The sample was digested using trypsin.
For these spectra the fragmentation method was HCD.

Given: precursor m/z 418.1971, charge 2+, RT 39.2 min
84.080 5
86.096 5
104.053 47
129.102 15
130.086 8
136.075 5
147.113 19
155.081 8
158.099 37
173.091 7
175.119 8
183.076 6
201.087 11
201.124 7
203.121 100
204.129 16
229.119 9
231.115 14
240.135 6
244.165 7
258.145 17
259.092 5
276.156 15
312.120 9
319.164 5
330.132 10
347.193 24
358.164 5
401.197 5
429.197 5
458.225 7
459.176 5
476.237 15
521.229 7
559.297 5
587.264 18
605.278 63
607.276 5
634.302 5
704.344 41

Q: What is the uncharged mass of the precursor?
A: Computed: 834.380 Da. Method: (m/z − 1.00728) × 2.

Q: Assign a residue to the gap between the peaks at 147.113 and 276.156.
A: They sit 129.043 apart, and that matches glutamate (E) (residue mass 129.043).

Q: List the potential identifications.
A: MVEEAEK, probability 99%

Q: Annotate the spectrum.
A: y1 +K at 147.11, y2 +E at 276.16, y3 +A at 347.19, y4 +E at 476.24, y5 +E at 605.28, y6 +V at 704.34, b2 +MV at 231.12, y1-H2O at 129.10, y1-NH3 at 130.09, y2-H2O at 258.15, y4-H2O at 458.23, y5-H2O at 587.26, a2 at 203.12, internal-EA-CO at 173.09, internal-EA-H2O at 183.08, internal-EA at 201.09, internal-VE-CO at 201.12, internal-VE at 229.12, internal-EE at 259.09, internal-EEA-H2O at 312.12, internal-EEA at 330.13, internal-VEE at 358.16, internal-VEEA at 429.20, internal-EEAE at 459.18, imm(K-NH3) at 84.08, imm(M) at 104.05

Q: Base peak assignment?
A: The ion at m/z 203.121 is a2, corresponding to the first 2 residues (MV), charge 1+, minus CO.

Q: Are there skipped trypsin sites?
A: Count: 0.

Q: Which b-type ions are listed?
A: b2.